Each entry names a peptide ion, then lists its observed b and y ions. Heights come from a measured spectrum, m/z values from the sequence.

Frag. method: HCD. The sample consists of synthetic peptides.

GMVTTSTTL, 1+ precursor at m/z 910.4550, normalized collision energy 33
- 132.102  3.3 (y(1))
- 189.069  100.0 (b(2))
- 233.150  50.8 (y(2))
- 288.138  74.7 (b(3))
- 334.197  12.8 (y(3))
- 389.185  75.8 (b(4))
- 490.233  20.3 (b(5))
- 522.277  4.5 (y(5))
- 577.265  7.2 (b(6))
- 623.325  4.1 (y(6))
- 678.313  3.1 (b(7))

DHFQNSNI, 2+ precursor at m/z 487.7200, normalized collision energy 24
- 132.102  62.1 (y(1))
- 246.145  35.7 (y(2))
- 253.093  25.4 (b(2))
- 264.614  2.1 (b(4)++)
- 321.635  27.5 (b(5)++)
- 333.177  8.0 (y(3))
- 365.151  51.1 (b(6)++)
- 400.162  31.1 (b(3))
- 422.173  8.3 (b(7)++)
- 528.220  69.8 (b(4))
- 642.263  83.0 (b(5))
- 729.295  65.0 (b(6))
- 843.338  100.0 (b(7))

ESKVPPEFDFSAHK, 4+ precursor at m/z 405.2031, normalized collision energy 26
- 147.113  75.8 (y(1))
- 173.092  6.6 (b(3)++)
- 284.172  25.4 (y(2))
- 295.158  28.4 (y(5)++)
- 355.209  13.2 (y(3))
- 359.838  7.3 (y(9)+++)
- 392.189  21.6 (y(10)+++)
- 442.241  54.8 (y(4))
- 444.245  28.0 (b(4))
- 539.254  100.0 (y(9)++)
- 587.780  23.8 (y(10)++)
- 589.309  46.5 (y(5))
- 704.336  44.8 (y(6))
- 851.405  53.1 (y(7))
- 980.447  25.3 (y(8))

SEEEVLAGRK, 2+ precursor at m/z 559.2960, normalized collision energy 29
- 147.113  4.4 (y(1))
- 217.082  64.5 (b(2))
- 272.682  0.5 (y(5)++)
- 303.214  1.6 (y(2))
- 322.216  3.1 (y(6)++)
- 346.124  27.9 (b(3))
- 360.235  24.5 (y(3))
- 386.737  5.6 (y(7)++)
- 431.272  56.3 (y(4))
- 451.259  38.5 (y(8)++)
- 475.167  39.0 (b(4))
- 486.243  0.5 (b(9)++)
- 515.780  9.7 (y(9)++)
- 544.357  100.0 (y(5))
- 574.235  16.4 (b(5))
- 643.425  53.2 (y(6))
- 687.320  3.1 (b(6))
- 758.357  1.4 (b(7))
- 772.468  40.7 (y(7))
- 901.510  51.4 (y(8))
- 971.479  3.0 (b(9))

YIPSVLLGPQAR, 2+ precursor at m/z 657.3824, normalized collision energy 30
- 175.119  9.7 (y(1))
- 277.155  15.4 (b(2))
- 471.267  23.9 (y(4))
- 519.309  100.0 (y(10)++)
- 528.289  80.4 (y(5))
- 641.373  42.3 (y(6))
- 754.457  38.7 (y(7))
- 853.525  18.7 (y(8))
- 940.550  13.4 (b(9))
- 940.557  13.4 (y(9))
- 1037.610  58.9 (y(10))

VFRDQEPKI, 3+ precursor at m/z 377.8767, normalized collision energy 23
- 132.102  7.4 (y(1))
- 247.144  2.4 (b(2))
- 260.197  3.7 (y(2))
- 357.250  16.1 (y(3))
- 443.243  15.2 (y(7)++)
- 516.777  100.0 (y(8)++)
- 518.272  4.9 (b(4))
- 646.331  2.8 (b(5))
- 775.373  6.0 (b(6))

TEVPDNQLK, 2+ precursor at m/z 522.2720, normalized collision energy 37
- 147.113  2.5 (y(1))
- 231.098  100.0 (b(2))
- 260.197  3.6 (y(2))
- 330.166  2.2 (b(3))
- 357.693  15.2 (y(6)++)
- 388.255  2.5 (y(3))
- 407.227  0.6 (y(7)++)
- 502.298  14.8 (y(4))
- 617.325  10.2 (y(5))
- 714.378  59.8 (y(6))
- 813.446  10.7 (y(7))
- 942.489  0.4 (y(8))